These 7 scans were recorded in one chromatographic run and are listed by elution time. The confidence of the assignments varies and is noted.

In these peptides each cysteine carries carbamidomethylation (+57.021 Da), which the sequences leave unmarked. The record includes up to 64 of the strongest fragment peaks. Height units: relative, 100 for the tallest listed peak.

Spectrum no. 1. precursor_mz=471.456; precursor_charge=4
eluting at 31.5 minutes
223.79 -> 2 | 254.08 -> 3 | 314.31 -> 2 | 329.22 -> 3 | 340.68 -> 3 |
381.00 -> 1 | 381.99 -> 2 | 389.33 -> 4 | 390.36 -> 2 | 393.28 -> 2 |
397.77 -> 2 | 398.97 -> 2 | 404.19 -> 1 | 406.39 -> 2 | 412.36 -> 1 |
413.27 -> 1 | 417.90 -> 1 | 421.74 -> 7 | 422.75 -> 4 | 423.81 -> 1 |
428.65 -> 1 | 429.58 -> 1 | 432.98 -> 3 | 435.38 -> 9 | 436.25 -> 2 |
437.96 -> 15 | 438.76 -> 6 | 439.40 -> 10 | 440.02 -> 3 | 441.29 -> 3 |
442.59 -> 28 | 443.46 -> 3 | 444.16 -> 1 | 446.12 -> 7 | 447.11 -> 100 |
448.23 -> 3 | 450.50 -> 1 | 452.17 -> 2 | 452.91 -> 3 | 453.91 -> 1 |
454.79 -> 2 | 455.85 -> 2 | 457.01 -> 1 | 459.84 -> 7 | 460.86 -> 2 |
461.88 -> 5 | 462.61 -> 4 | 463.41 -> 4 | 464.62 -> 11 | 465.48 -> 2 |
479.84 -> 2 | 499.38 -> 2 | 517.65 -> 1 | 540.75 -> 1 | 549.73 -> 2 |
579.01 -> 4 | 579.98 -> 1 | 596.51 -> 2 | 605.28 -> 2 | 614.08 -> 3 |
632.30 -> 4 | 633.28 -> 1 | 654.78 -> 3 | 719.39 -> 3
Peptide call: DRQEQQRAS(ph)EEGGGQK
Assignment confidence: 0.95
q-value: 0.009
Peak assignments:
223.79 -> 2 (unknown) | 254.08 -> 3 (b2-H2O) | 314.31 -> 2 (unknown) | 329.22 -> 3 (unknown) | 340.68 -> 3 (unknown) |
381.00 -> 1 (unknown) | 381.99 -> 2 (unknown) | 389.33 -> 4 (y4) | 390.36 -> 2 (unknown) | 393.28 -> 2 (unknown) |
397.77 -> 2 (unknown) | 398.97 -> 2 (unknown) | 404.19 -> 1 (unknown) | 406.39 -> 2 (unknown) | 412.36 -> 1 (unknown) |
413.27 -> 1 (unknown) | 417.90 -> 1 (unknown) | 421.74 -> 7 (unknown) | 422.75 -> 4 (unknown) | 423.81 -> 1 (unknown) |
428.65 -> 1 (unknown) | 429.58 -> 1 (unknown) | 432.98 -> 3 (unknown) | 435.38 -> 9 (unknown) | 436.25 -> 2 (unknown) |
437.96 -> 15 (unknown) | 438.76 -> 6 (unknown) | 439.40 -> 10 (unknown) | 440.02 -> 3 (unknown) | 441.29 -> 3 (unknown) |
442.59 -> 28 (unknown) | 443.46 -> 3 (unknown) | 444.16 -> 1 (unknown) | 446.12 -> 7 (unknown) | 447.11 -> 100 (prec-H3PO4++++) |
448.23 -> 3 (unknown) | 450.50 -> 1 (unknown) | 452.17 -> 2 (unknown) | 452.91 -> 3 (unknown) | 453.91 -> 1 (unknown) |
454.79 -> 2 (unknown) | 455.85 -> 2 (unknown) | 457.01 -> 1 (unknown) | 459.84 -> 7 (unknown) | 460.86 -> 2 (unknown) |
461.88 -> 5 (unknown) | 462.61 -> 4 (unknown) | 463.41 -> 4 (unknown) | 464.62 -> 11 (unknown) | 465.48 -> 2 (unknown) |
479.84 -> 2 (unknown) | 499.38 -> 2 (unknown) | 517.65 -> 1 (unknown) | 540.75 -> 1 (unknown) | 549.73 -> 2 (y10++) |
579.01 -> 4 (unknown) | 579.98 -> 1 (unknown) | 596.51 -> 2 (unknown) | 605.28 -> 2 (unknown) | 614.08 -> 3 (unknown) |
632.30 -> 4 (unknown) | 633.28 -> 1 (unknown) | 654.78 -> 3 (b10++) | 719.39 -> 3 (b11++)

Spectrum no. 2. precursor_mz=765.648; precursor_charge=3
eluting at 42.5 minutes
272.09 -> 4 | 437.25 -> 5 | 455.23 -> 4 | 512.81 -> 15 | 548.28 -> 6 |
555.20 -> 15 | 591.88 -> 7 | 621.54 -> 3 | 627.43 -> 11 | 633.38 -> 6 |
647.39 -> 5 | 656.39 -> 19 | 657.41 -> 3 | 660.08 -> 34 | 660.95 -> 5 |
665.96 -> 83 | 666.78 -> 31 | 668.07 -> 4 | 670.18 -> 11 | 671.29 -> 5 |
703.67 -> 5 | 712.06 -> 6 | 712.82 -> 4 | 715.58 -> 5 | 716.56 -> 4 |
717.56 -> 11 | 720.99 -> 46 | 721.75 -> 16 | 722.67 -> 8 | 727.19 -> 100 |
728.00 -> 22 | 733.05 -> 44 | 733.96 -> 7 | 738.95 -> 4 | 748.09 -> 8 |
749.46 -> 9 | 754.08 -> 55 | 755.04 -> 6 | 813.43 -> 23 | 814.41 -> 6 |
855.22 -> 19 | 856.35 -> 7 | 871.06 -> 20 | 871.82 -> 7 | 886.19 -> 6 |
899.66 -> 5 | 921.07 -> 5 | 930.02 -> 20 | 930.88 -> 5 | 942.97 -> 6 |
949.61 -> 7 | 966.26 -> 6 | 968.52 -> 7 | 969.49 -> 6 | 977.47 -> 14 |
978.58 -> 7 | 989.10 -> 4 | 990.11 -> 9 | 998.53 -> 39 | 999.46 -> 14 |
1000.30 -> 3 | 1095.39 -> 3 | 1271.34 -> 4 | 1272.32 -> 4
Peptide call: GKPGVDGYNGS(ph)RGDPGY(ph)PGER
Assignment confidence: 0.40
Lower-ranked matches: GKPGVDGY(ph)NGSRGDPGY(ph)PGER [0.20]
The peaks do not settle the modification site.
Peak assignments (first sequence):
272.09 -> 4 (unknown) | 437.25 -> 5 (unknown) | 455.23 -> 4 (unknown) | 512.81 -> 15 (unknown) | 548.28 -> 6 (unknown) |
555.20 -> 15 (unknown) | 591.88 -> 7 (unknown) | 621.54 -> 3 (unknown) | 627.43 -> 11 (unknown) | 633.38 -> 6 (unknown) |
647.39 -> 5 (unknown) | 656.39 -> 19 (unknown) | 657.41 -> 3 (unknown) | 660.08 -> 34 (unknown) | 660.95 -> 5 (unknown) |
665.96 -> 83 (unknown) | 666.78 -> 31 (unknown) | 668.07 -> 4 (unknown) | 670.18 -> 11 (unknown) | 671.29 -> 5 (unknown) |
703.67 -> 5 (unknown) | 712.06 -> 6 (unknown) | 712.82 -> 4 (unknown) | 715.58 -> 5 (unknown) | 716.56 -> 4 (unknown) |
717.56 -> 11 (unknown) | 720.99 -> 46 (b14++) | 721.75 -> 16 (unknown) | 722.67 -> 8 (unknown) | 727.19 -> 100 (unknown) |
728.00 -> 22 (unknown) | 733.05 -> 44 (prec-H3PO4+++) | 733.96 -> 7 (unknown) | 738.95 -> 4 (unknown) | 748.09 -> 8 (unknown) |
749.46 -> 9 (unknown) | 754.08 -> 55 (unknown) | 755.04 -> 6 (unknown) | 813.43 -> 23 (unknown) | 814.41 -> 6 (unknown) |
855.22 -> 19 (y7) | 856.35 -> 7 (y7 isotope) | 871.06 -> 20 (unknown) | 871.82 -> 7 (unknown) | 886.19 -> 6 (unknown) |
899.66 -> 5 (unknown) | 921.07 -> 5 (unknown) | 930.02 -> 20 (unknown) | 930.88 -> 5 (unknown) | 942.97 -> 6 (unknown) |
949.61 -> 7 (unknown) | 966.26 -> 6 (unknown) | 968.52 -> 7 (unknown) | 969.49 -> 6 (unknown) | 977.47 -> 14 (unknown) |
978.58 -> 7 (unknown) | 989.10 -> 4 (unknown) | 990.11 -> 9 (unknown) | 998.53 -> 39 (unknown) | 999.46 -> 14 (unknown) |
1000.30 -> 3 (unknown) | 1095.39 -> 3 (unknown) | 1271.34 -> 4 (unknown) | 1272.32 -> 4 (unknown)

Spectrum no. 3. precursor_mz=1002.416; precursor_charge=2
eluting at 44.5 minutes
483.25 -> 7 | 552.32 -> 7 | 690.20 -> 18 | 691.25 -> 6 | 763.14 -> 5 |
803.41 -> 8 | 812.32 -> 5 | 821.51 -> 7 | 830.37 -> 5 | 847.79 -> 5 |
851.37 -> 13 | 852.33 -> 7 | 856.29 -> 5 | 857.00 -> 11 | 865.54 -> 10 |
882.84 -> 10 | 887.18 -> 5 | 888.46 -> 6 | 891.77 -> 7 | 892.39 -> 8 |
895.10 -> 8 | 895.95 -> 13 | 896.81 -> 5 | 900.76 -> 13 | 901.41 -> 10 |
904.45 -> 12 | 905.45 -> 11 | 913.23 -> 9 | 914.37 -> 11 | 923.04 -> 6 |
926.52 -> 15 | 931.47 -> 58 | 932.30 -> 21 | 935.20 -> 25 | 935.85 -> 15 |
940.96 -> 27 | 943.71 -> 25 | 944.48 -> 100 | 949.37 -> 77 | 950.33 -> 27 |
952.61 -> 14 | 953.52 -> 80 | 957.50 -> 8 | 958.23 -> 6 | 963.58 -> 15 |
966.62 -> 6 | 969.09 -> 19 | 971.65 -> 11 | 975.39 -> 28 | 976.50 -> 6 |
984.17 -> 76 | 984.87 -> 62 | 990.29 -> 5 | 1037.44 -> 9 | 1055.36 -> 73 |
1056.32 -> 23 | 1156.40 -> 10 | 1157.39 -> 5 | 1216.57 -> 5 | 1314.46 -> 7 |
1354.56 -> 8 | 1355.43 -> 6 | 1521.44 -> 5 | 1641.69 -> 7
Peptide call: KPASVS(ph)PTTPTS(ph)PTEGEAS
Assignment confidence: 0.90
Peak assignments:
483.25 -> 7 (b5) | 552.32 -> 7 (b6-H3PO4) | 690.20 -> 18 (y7) | 691.25 -> 6 (y7 isotope) | 763.14 -> 5 (unknown) |
803.41 -> 8 (unknown) | 812.32 -> 5 (unknown) | 821.51 -> 7 (unknown) | 830.37 -> 5 (b8-H2O) | 847.79 -> 5 (unknown) |
851.37 -> 13 (b9-H3PO4) | 852.33 -> 7 (b9-H3PO4 isotope) | 856.29 -> 5 (unknown) | 857.00 -> 11 (y8) | 865.54 -> 10 (b17-H3PO4++) |
882.84 -> 10 (unknown) | 887.18 -> 5 (unknown) | 888.46 -> 6 (unknown) | 891.77 -> 7 (unknown) | 892.39 -> 8 (unknown) |
895.10 -> 8 (unknown) | 895.95 -> 13 (unknown) | 896.81 -> 5 (unknown) | 900.76 -> 13 (b18-H3PO4++) | 901.41 -> 10 (unknown) |
904.45 -> 12 (unknown) | 905.45 -> 11 (unknown) | 913.23 -> 9 (unknown) | 914.37 -> 11 (b17++) | 923.04 -> 6 (unknown) |
926.52 -> 15 (unknown) | 931.47 -> 58 (b9-H2O) | 932.30 -> 21 (b9-H2O isotope) | 935.20 -> 25 (unknown) | 935.85 -> 15 (unknown) |
940.96 -> 27 (unknown) | 943.71 -> 25 (unknown) | 944.48 -> 100 (unknown) | 949.37 -> 77 (b9) | 950.33 -> 27 (b9 isotope) |
952.61 -> 14 (unknown) | 953.52 -> 80 (prec-H3PO4++) | 957.50 -> 8 (y10-H3PO4) | 958.23 -> 6 (y9) | 963.58 -> 15 (unknown) |
966.62 -> 6 (unknown) | 969.09 -> 19 (unknown) | 971.65 -> 11 (unknown) | 975.39 -> 28 (unknown) | 976.50 -> 6 (unknown) |
984.17 -> 76 (unknown) | 984.87 -> 62 (unknown) | 990.29 -> 5 (unknown) | 1037.44 -> 9 (unknown) | 1055.36 -> 73 (y10) |
1056.32 -> 23 (y10 isotope) | 1156.40 -> 10 (y11) | 1157.39 -> 5 (y11 isotope) | 1216.57 -> 5 (b12-H3PO4) | 1314.46 -> 7 (b12) |
1354.56 -> 8 (y13) | 1355.43 -> 6 (y13 isotope) | 1521.44 -> 5 (y14) | 1641.69 -> 7 (b15)

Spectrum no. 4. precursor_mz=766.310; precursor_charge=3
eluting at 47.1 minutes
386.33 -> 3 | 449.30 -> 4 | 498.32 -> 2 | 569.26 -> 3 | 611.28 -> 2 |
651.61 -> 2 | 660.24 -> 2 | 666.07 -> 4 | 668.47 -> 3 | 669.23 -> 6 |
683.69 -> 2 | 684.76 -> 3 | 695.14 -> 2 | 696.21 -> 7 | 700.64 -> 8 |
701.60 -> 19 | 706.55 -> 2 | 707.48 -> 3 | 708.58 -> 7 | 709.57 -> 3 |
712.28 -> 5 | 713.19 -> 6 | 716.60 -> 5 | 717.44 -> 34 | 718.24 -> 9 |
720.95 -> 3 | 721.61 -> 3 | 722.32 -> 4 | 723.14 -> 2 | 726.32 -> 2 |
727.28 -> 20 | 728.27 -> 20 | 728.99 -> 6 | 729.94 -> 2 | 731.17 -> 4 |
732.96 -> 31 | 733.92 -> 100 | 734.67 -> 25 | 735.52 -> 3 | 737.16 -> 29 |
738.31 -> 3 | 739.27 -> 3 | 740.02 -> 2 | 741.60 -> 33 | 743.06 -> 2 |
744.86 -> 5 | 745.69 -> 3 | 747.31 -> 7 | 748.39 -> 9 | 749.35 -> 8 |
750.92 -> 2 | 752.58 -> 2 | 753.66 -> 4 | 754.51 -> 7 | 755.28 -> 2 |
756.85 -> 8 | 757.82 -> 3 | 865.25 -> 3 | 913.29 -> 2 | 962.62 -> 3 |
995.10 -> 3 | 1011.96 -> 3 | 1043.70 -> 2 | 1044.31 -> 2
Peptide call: LPSSSS(ph)EM(ox)GSQDGS(ph)PLRETR
Assignment confidence: 0.25
Lower-ranked matches: LPS(ph)SSSEM(ox)GSQDGS(ph)PLRETR [0.25]; LPSS(ph)SSEM(ox)GSQDGS(ph)PLRETR [0.15]; LPSSS(ph)SEM(ox)GSQDGS(ph)PLRETR [0.10]
The peaks do not settle the modification site.
Peak assignments (first sequence):
386.33 -> 3 (unknown) | 449.30 -> 4 (unknown) | 498.32 -> 2 (unknown) | 569.26 -> 3 (unknown) | 611.28 -> 2 (unknown) |
651.61 -> 2 (unknown) | 660.24 -> 2 (unknown) | 666.07 -> 4 (unknown) | 668.47 -> 3 (unknown) | 669.23 -> 6 (unknown) |
683.69 -> 2 (unknown) | 684.76 -> 3 (unknown) | 695.14 -> 2 (unknown) | 696.21 -> 7 (unknown) | 700.64 -> 8 (unknown) |
701.60 -> 19 (unknown) | 706.55 -> 2 (unknown) | 707.48 -> 3 (unknown) | 708.58 -> 7 (unknown) | 709.57 -> 3 (unknown) |
712.28 -> 5 (unknown) | 713.19 -> 6 (unknown) | 716.60 -> 5 (unknown) | 717.44 -> 34 (unknown) | 718.24 -> 9 (unknown) |
720.95 -> 3 (unknown) | 721.61 -> 3 (unknown) | 722.32 -> 4 (unknown) | 723.14 -> 2 (unknown) | 726.32 -> 2 (unknown) |
727.28 -> 20 (unknown) | 728.27 -> 20 (unknown) | 728.99 -> 6 (unknown) | 729.94 -> 2 (unknown) | 731.17 -> 4 (unknown) |
732.96 -> 31 (unknown) | 733.92 -> 100 (prec-H3PO4+++) | 734.67 -> 25 (unknown) | 735.52 -> 3 (unknown) | 737.16 -> 29 (unknown) |
738.31 -> 3 (unknown) | 739.27 -> 3 (unknown) | 740.02 -> 2 (unknown) | 741.60 -> 33 (unknown) | 743.06 -> 2 (unknown) |
744.86 -> 5 (unknown) | 745.69 -> 3 (unknown) | 747.31 -> 7 (unknown) | 748.39 -> 9 (unknown) | 749.35 -> 8 (unknown) |
750.92 -> 2 (unknown) | 752.58 -> 2 (unknown) | 753.66 -> 4 (unknown) | 754.51 -> 7 (unknown) | 755.28 -> 2 (unknown) |
756.85 -> 8 (unknown) | 757.82 -> 3 (unknown) | 865.25 -> 3 (unknown) | 913.29 -> 2 (unknown) | 962.62 -> 3 (b18-H3PO4++) |
995.10 -> 3 (unknown) | 1011.96 -> 3 (unknown) | 1043.70 -> 2 (unknown) | 1044.31 -> 2 (unknown)

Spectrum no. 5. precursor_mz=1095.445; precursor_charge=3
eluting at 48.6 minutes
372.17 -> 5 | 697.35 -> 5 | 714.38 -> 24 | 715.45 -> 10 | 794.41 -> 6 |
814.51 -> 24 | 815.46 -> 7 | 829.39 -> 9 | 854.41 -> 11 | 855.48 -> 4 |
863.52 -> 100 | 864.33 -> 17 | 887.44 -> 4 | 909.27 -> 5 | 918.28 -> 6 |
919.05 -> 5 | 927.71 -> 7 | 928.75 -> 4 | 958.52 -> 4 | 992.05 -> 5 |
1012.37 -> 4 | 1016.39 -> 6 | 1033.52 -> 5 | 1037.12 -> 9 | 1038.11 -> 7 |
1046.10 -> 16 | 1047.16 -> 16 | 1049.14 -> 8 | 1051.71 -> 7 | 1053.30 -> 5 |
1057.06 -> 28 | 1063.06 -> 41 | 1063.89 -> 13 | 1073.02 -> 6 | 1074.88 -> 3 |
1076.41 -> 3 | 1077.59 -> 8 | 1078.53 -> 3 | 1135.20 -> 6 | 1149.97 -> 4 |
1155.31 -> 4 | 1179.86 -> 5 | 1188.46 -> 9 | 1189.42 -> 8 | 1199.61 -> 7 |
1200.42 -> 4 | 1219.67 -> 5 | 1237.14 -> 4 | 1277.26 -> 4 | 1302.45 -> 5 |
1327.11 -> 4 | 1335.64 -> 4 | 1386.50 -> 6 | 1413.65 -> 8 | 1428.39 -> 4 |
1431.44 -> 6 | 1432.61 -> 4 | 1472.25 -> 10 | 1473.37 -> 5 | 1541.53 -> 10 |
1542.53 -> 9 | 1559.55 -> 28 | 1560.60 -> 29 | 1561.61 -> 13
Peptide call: ELVGDTGSQEGDNEQPS(ph)GSETEEDPSASPQK
Assignment confidence: 0.55
Lower-ranked matches: ELVGDTGSQEGDNEQPSGS(ph)ETEEDPSASPQK [0.20]; ELVGDTGSQEGDNEQPSGSET(ph)EEDPSASPQK [0.10]; ELVGDTGSQEGDNEQPSGSETEEDPSAS(ph)PQK [0.05]
The peaks do not settle the modification site.
Peak assignments (first sequence):
372.17 -> 5 (y3) | 697.35 -> 5 (y7-NH3) | 714.38 -> 24 (y7) | 715.45 -> 10 (y7 isotope) | 794.41 -> 6 (unknown) |
814.51 -> 24 (y16-H3PO4++) | 815.46 -> 7 (unknown) | 829.39 -> 9 (y8) | 854.41 -> 11 (y16-H2O++) | 855.48 -> 4 (unknown) |
863.52 -> 100 (y16++ or b17-H3PO4++) | 864.33 -> 17 (unknown) | 887.44 -> 4 (b9) | 909.27 -> 5 (unknown) | 918.28 -> 6 (unknown) |
919.05 -> 5 (unknown) | 927.71 -> 7 (unknown) | 928.75 -> 4 (unknown) | 958.52 -> 4 (y9) | 992.05 -> 5 (y18++) |
1012.37 -> 4 (unknown) | 1016.39 -> 6 (b10) | 1033.52 -> 5 (unknown) | 1037.12 -> 9 (unknown) | 1038.11 -> 7 (unknown) |
1046.10 -> 16 (unknown) | 1047.16 -> 16 (unknown) | 1049.14 -> 8 (unknown) | 1051.71 -> 7 (unknown) | 1053.30 -> 5 (unknown) |
1057.06 -> 28 (unknown) | 1063.06 -> 41 (prec-H3PO4+++) | 1063.89 -> 13 (unknown) | 1073.02 -> 6 (unknown) | 1074.88 -> 3 (unknown) |
1076.41 -> 3 (unknown) | 1077.59 -> 8 (unknown) | 1078.53 -> 3 (unknown) | 1135.20 -> 6 (unknown) | 1149.97 -> 4 (unknown) |
1155.31 -> 4 (unknown) | 1179.86 -> 5 (unknown) | 1188.46 -> 9 (y11 or b12) | 1189.42 -> 8 (unknown) | 1199.61 -> 7 (y22++) |
1200.42 -> 4 (unknown) | 1219.67 -> 5 (unknown) | 1237.14 -> 4 (b24-H3PO4++) | 1277.26 -> 4 (unknown) | 1302.45 -> 5 (b13) |
1327.11 -> 4 (unknown) | 1335.64 -> 4 (y25++) | 1386.50 -> 6 (unknown) | 1413.65 -> 8 (unknown) | 1428.39 -> 4 (unknown) |
1431.44 -> 6 (b14) | 1432.61 -> 4 (b14 isotope) | 1472.25 -> 10 (y28++) | 1473.37 -> 5 (unknown) | 1541.53 -> 10 (b15-H2O) |
1542.53 -> 9 (b15-H2O isotope) | 1559.55 -> 28 (b15) | 1560.60 -> 29 (b15 isotope) | 1561.61 -> 13 (unknown)

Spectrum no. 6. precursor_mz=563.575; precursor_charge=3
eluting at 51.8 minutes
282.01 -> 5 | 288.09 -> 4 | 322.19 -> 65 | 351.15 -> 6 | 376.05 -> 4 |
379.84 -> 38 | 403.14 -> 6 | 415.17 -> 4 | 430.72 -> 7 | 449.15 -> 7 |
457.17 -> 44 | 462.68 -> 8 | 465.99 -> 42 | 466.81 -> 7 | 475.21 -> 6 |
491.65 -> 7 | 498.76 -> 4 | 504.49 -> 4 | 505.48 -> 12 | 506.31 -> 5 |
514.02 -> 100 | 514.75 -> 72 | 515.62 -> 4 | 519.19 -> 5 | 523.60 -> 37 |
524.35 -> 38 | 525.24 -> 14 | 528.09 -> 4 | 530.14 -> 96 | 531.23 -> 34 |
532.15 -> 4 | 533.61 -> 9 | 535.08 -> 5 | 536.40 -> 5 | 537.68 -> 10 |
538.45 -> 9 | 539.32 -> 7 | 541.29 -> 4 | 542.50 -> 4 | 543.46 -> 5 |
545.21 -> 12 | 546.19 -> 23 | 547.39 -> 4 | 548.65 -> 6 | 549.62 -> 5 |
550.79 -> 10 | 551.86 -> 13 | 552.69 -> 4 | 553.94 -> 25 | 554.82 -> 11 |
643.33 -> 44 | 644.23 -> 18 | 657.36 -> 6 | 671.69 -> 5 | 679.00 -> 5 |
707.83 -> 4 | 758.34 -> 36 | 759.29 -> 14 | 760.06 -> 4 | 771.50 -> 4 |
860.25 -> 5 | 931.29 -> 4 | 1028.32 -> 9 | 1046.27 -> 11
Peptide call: M(ox)S(ph)ESLDTADPAVTGAK
Assignment confidence: 0.70
Lower-ranked matches: M(ox)SES(ph)LDTADPAVTGAK [0.30]
The peaks do not settle the modification site.
Peak assignments (first sequence):
282.01 -> 5 (unknown) | 288.09 -> 4 (unknown) | 322.19 -> 65 (y7++) | 351.15 -> 6 (unknown) | 376.05 -> 4 (y4) |
379.84 -> 38 (y8++) | 403.14 -> 6 (unknown) | 415.17 -> 4 (y9++) | 430.72 -> 7 (unknown) | 449.15 -> 7 (unknown) |
457.17 -> 44 (unknown) | 462.68 -> 8 (unknown) | 465.99 -> 42 (y10++ or b8++) | 466.81 -> 7 (unknown) | 475.21 -> 6 (y5) |
491.65 -> 7 (unknown) | 498.76 -> 4 (unknown) | 504.49 -> 4 (unknown) | 505.48 -> 12 (unknown) | 506.31 -> 5 (unknown) |
514.02 -> 100 (unknown) | 514.75 -> 72 (unknown) | 515.62 -> 4 (unknown) | 519.19 -> 5 (unknown) | 523.60 -> 37 (b9++ or y11++) |
524.35 -> 38 (unknown) | 525.24 -> 14 (unknown) | 528.09 -> 4 (unknown) | 530.14 -> 96 (unknown) | 531.23 -> 34 (unknown) |
532.15 -> 4 (unknown) | 533.61 -> 9 (unknown) | 535.08 -> 5 (unknown) | 536.40 -> 5 (unknown) | 537.68 -> 10 (unknown) |
538.45 -> 9 (unknown) | 539.32 -> 7 (unknown) | 541.29 -> 4 (unknown) | 542.50 -> 4 (unknown) | 543.46 -> 5 (unknown) |
545.21 -> 12 (unknown) | 546.19 -> 23 (y6 or b5-H3PO4) | 547.39 -> 4 (unknown) | 548.65 -> 6 (unknown) | 549.62 -> 5 (unknown) |
550.79 -> 10 (unknown) | 551.86 -> 13 (unknown) | 552.69 -> 4 (unknown) | 553.94 -> 25 (unknown) | 554.82 -> 11 (unknown) |
643.33 -> 44 (y7) | 644.23 -> 18 (unknown) | 657.36 -> 6 (b12++) | 671.69 -> 5 (unknown) | 679.00 -> 5 (unknown) |
707.83 -> 4 (b13++) | 758.34 -> 36 (y8) | 759.29 -> 14 (unknown) | 760.06 -> 4 (unknown) | 771.50 -> 4 (y15++) |
860.25 -> 5 (b7) | 931.29 -> 4 (b8) | 1028.32 -> 9 (b9-H2O or y11-NH3) | 1046.27 -> 11 (b9)

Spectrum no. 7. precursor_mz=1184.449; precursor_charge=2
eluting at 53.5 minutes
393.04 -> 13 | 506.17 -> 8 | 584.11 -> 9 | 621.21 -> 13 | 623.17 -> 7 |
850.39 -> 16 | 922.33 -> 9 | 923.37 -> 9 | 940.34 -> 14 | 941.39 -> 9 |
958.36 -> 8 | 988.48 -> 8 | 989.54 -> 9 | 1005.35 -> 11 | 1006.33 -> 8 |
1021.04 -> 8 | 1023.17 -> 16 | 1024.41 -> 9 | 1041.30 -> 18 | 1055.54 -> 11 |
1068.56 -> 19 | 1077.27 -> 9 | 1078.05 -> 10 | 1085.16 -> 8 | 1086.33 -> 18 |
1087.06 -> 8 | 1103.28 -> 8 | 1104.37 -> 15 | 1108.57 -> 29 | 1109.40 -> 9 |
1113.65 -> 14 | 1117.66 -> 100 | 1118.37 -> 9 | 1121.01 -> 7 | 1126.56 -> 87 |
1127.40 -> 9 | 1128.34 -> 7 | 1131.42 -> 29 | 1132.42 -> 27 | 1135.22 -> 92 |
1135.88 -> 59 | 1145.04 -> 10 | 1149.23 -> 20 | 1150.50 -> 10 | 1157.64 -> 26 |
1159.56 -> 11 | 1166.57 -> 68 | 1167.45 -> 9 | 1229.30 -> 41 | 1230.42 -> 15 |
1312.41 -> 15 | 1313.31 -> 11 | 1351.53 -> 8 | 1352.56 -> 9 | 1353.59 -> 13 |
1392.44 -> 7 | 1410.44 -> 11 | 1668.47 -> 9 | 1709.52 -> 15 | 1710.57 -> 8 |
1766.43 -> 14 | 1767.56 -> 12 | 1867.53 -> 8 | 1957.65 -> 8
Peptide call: EENQTGPTTT(ph)PS(ph)DTQDLDMK
Assignment confidence: 0.90
Lower-ranked matches: EENQTGPTTT(ph)PSDT(ph)QDLDMK [0.05]
The peaks do not settle the modification site.
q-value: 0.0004
Peak assignments (first sequence):
393.04 -> 13 (y3) | 506.17 -> 8 (y4) | 584.11 -> 9 (b5-H2O) | 621.21 -> 13 (y5) | 623.17 -> 7 (unknown) |
850.39 -> 16 (y7) | 922.33 -> 9 (unknown) | 923.37 -> 9 (unknown) | 940.34 -> 14 (b9-H2O) | 941.39 -> 9 (unknown) |
958.36 -> 8 (b9) | 988.48 -> 8 (unknown) | 989.54 -> 9 (unknown) | 1005.35 -> 11 (unknown) | 1006.33 -> 8 (unknown) |
1021.04 -> 8 (unknown) | 1023.17 -> 16 (unknown) | 1024.41 -> 9 (unknown) | 1041.30 -> 18 (b10-H3PO4) | 1055.54 -> 11 (y18++) |
1068.56 -> 19 (unknown) | 1077.27 -> 9 (unknown) | 1078.05 -> 10 (unknown) | 1085.16 -> 8 (unknown) | 1086.33 -> 18 (unknown) |
1087.06 -> 8 (unknown) | 1103.28 -> 8 (unknown) | 1104.37 -> 15 (unknown) | 1108.57 -> 29 (unknown) | 1109.40 -> 9 (unknown) |
1113.65 -> 14 (unknown) | 1117.66 -> 100 (unknown) | 1118.37 -> 9 (unknown) | 1121.01 -> 7 (unknown) | 1126.56 -> 87 (unknown) |
1127.40 -> 9 (unknown) | 1128.34 -> 7 (unknown) | 1131.42 -> 29 (y10-H3PO4) | 1132.42 -> 27 (unknown) | 1135.22 -> 92 (prec-H3PO4++) |
1135.88 -> 59 (unknown) | 1145.04 -> 10 (unknown) | 1149.23 -> 20 (unknown) | 1150.50 -> 10 (unknown) | 1157.64 -> 26 (unknown) |
1159.56 -> 11 (unknown) | 1166.57 -> 68 (unknown) | 1167.45 -> 9 (unknown) | 1229.30 -> 41 (y10) | 1230.42 -> 15 (y10 isotope) |
1312.41 -> 15 (y11-H3PO4) | 1313.31 -> 11 (y11-H3PO4 isotope) | 1351.53 -> 8 (unknown) | 1352.56 -> 9 (unknown) | 1353.59 -> 13 (unknown) |
1392.44 -> 7 (y11-H2O) | 1410.44 -> 11 (y11) | 1668.47 -> 9 (y15-H3PO4) | 1709.52 -> 15 (y14) | 1710.57 -> 8 (y14 isotope) |
1766.43 -> 14 (y15) | 1767.56 -> 12 (y15 isotope) | 1867.53 -> 8 (y16) | 1957.65 -> 8 (b17-H2O)

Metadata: The biological source of the sample is Mus musculus. Global hippocampal phosphoproteome profiling of the 5XFAD familial Alzheimer's disease mouse model versus wild-type mice across three ages (three, six and nine months) with equal numbers of males and females. These runs belong to the nine-month time point. Recorded for this sample: material: hippocampus; time: 9 months of age; extract: TiO2-enriched phosphopeptides. The proteins were cleaved with trypsin. Instrument: LTQ Orbitrap Elite; fragmentation: CID. Fragment tolerance: 0.5 m/z.